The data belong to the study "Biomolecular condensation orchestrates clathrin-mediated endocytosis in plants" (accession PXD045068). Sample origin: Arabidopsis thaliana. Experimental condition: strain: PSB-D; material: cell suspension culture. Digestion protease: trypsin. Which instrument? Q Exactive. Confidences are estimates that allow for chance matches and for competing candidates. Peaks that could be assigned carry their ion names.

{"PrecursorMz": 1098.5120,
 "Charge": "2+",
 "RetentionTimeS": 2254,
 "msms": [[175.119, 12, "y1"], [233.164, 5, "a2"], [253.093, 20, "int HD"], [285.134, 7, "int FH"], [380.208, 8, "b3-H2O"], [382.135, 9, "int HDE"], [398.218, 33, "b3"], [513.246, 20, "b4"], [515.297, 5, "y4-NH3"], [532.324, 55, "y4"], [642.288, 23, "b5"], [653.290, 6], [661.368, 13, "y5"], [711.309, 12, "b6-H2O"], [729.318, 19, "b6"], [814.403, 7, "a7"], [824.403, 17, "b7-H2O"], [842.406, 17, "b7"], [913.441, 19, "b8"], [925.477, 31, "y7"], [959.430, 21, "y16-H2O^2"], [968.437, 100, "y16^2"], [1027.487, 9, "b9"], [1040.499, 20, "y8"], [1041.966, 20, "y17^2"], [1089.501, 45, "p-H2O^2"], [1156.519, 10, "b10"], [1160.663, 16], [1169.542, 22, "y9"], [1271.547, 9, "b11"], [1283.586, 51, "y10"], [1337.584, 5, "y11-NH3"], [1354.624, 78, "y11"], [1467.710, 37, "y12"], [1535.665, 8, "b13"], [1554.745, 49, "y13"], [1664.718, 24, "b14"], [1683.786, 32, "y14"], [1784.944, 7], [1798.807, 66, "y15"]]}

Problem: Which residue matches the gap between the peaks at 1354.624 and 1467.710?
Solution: The gap amounts to 113.086; the matching residue is leucine or isoleucine (L/I) at residue mass 113.084.

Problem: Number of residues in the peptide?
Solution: It contains 18 residues.

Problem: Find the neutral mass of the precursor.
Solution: 2195.009 Da, calculated as (m/z − 1.00728) × 2.

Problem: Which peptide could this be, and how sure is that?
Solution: LFHDESLANEDTYEPFLR (confidence 99%)